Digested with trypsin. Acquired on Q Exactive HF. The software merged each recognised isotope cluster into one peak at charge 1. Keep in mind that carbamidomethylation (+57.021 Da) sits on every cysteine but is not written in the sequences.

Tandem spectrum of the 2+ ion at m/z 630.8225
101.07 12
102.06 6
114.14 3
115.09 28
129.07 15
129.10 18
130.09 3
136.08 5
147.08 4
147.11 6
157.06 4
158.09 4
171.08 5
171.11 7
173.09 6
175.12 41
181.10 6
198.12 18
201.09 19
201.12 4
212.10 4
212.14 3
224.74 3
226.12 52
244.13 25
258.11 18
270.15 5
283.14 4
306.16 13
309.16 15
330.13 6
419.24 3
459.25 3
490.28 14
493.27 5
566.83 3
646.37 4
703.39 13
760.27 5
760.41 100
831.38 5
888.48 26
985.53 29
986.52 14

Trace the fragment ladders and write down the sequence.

The precursor m/z of 630.8225 at charge 2+ translates to a neutral mass of 1259.630 Da.

y series, read from the C-terminus, starting from water plus a proton (19.018):
y1 175.12: +156.10 = R
y2 306.16: +131.04 = M
y3 419.24: +113.08 = L/I
y4 490.28: +71.04 = A
y(n) 646.37: +156.09 = a gap that could be R, or G + V
y(n) 703.39: +57.02 = G
y(n) 760.41: +57.02 = G
y(n) 888.48: +128.07 = Q
y(n) 985.53: +97.05 = P
Going from the last y ion to the whole peptide (MH+): 275.11 = a gap that could be F + Q, or M(+15.99) + Q

These singly charged ions give only part of the sequence: [275.11 Da]PQGG[156.09 Da]ALMR. L = Leu or Ile.

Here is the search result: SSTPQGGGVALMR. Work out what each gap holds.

275.11 = SST (calculated 275.112)
156.09 = GV (calculated 156.090)
Peptide mass: 1259.629 Da (calculated).

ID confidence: 99%
Marked peaks: imm(Q) = 101.07, a2 = 147.08, b2-H2O = 157.06, y1-NH3 = 158.09, int(VA) = 171.11, y1 = 175.12, int(PQ-CO) = 198.12, int(PQ) = 226.12, b3-H2O = 258.11, int(PQG) = 283.14, y2 = 306.16, y3 = 419.24, y4 = 490.28, y10++ = 493.27, y6 = 646.37, y7 = 703.39, y8 = 760.41, y9 = 888.48, y10 = 985.53